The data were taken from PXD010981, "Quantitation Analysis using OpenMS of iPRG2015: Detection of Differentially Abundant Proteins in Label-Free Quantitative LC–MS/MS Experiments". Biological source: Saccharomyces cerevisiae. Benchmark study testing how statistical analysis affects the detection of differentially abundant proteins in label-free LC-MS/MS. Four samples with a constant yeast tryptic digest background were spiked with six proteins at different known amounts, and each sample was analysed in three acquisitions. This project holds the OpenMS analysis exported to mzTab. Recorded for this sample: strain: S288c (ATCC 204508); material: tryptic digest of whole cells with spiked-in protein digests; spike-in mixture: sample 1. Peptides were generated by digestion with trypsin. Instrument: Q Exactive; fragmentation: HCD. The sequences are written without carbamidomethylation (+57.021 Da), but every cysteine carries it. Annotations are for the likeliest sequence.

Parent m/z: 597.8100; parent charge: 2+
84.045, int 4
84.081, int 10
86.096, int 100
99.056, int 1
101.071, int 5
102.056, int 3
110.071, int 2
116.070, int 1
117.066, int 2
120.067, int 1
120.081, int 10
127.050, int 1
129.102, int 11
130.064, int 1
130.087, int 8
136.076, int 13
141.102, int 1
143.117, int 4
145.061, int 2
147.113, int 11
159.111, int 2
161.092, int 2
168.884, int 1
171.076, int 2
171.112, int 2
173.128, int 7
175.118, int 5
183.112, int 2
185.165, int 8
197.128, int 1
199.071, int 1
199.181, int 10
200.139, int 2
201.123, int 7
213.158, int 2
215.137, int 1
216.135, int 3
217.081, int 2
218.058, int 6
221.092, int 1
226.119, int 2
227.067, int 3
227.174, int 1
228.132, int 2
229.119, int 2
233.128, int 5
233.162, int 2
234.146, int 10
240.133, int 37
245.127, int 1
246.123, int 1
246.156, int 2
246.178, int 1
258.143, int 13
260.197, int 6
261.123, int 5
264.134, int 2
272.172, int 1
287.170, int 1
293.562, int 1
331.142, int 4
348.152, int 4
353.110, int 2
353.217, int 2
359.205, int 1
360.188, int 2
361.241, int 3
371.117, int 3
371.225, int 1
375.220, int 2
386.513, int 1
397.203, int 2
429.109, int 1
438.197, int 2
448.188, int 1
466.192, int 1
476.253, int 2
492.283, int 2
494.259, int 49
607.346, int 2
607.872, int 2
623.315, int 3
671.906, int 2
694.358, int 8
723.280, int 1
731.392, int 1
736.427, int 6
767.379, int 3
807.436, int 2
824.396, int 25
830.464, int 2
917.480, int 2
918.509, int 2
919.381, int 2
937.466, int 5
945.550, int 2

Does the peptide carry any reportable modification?
Negative.

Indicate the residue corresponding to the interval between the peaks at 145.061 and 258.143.
Between the peaks lies a gap of 113.082, matching leucine or isoleucine (L/I), for which the residue mass is 113.084.

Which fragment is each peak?
m/z 84.081: immonium K-NH3
m/z 86.096: immonium L/I
m/z 117.066: a2
m/z 127.050: b2-H2O
m/z 129.102: y1-H2O
m/z 130.087: y1-NH3
m/z 136.076: immonium Y
m/z 143.117: int IG-CO
m/z 145.061: b2
m/z 147.113: y1
m/z 171.112: int IG
m/z 173.128: int SL-CO
m/z 183.112: int SL-H2O
m/z 199.181: int LI-CO
m/z 201.123: int SL
m/z 216.135: y2-H2O
m/z 218.058: int GC
m/z 227.174: int LI
m/z 233.128: int PY-CO
m/z 234.146: y2
m/z 240.133: b3-H2O
m/z 258.143: b3
m/z 261.123: int PY
m/z 331.142: int IGC
m/z 348.152: int PYS
m/z 353.217: b4-H2O
m/z 371.225: b4
m/z 397.203: y3
m/z 476.253: y4-H2O
m/z 494.259: y4
m/z 607.346: y5
m/z 767.379: y6
m/z 824.396: y7
m/z 937.466: y8

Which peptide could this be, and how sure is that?
GSLIGCIPYSK
Confidence: 99%

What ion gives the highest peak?
Assignment for m/z 86.096: immonium L/I, i.e. the immonium ion of leucine or isoleucine.